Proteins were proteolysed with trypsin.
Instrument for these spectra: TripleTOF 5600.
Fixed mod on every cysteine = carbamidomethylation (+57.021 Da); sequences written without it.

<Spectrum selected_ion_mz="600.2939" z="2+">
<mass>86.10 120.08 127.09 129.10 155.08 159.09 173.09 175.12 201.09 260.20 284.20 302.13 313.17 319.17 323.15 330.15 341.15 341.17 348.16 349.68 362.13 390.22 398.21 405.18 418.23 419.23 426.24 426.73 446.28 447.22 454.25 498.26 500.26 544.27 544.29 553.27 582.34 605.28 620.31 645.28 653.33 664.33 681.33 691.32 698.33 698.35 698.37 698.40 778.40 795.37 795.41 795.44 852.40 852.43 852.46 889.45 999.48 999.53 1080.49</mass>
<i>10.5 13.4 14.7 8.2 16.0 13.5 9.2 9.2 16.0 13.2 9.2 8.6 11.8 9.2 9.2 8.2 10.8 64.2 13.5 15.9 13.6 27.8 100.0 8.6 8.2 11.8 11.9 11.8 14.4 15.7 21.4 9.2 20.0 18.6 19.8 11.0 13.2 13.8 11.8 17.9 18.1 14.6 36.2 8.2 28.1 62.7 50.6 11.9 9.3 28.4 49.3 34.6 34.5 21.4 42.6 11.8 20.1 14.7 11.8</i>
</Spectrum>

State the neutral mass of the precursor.
Take the m/z, subtract 1.00728, multiply what remains by 2, and you get 1198.573 Da.

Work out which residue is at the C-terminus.
Arginine, R.

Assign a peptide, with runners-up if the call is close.
AEFGPPGPGAGSR - confident

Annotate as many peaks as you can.
175.12: y1, 319.17: y3, 447.22: y5, 544.29: y6, 698.35: y8, 349.68: y8++, 795.41: y9, 398.21: y9++, 852.43: y10, 426.73: y10++, 999.48: y11, 500.26: y11++, 201.09: b2, 348.16: b3, 405.18: b4, 681.33: y8-NH3, 341.17: y8-NH3++, 778.40: y9-NH3, 330.15: b3-H2O, 173.09: a2, 127.09: GP-CO internal, 155.08: GP internal, 120.08: immonium F